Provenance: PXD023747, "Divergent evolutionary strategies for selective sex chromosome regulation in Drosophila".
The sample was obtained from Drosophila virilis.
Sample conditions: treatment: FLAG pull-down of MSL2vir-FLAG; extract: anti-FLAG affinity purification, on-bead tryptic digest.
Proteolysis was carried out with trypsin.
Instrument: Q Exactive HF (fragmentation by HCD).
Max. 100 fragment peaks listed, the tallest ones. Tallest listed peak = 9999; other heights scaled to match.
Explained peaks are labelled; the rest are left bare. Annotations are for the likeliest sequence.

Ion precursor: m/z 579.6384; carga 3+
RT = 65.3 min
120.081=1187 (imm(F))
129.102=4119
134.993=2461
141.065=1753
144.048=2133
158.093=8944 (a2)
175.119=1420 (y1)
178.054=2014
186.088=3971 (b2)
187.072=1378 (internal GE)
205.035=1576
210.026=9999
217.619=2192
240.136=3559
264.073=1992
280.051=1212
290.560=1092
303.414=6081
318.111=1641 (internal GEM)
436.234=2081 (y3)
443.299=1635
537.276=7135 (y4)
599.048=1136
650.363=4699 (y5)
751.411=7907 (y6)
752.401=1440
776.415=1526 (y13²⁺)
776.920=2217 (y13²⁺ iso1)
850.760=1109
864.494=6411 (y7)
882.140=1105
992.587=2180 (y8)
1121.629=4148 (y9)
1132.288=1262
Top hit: NAGEMIEKLTLTFNR - 0.99
PTMs: none
Monoisotopic mass: 1735.8927 Da
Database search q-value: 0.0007
Order taken from the database: N1-A2, G3-I6, F13-N14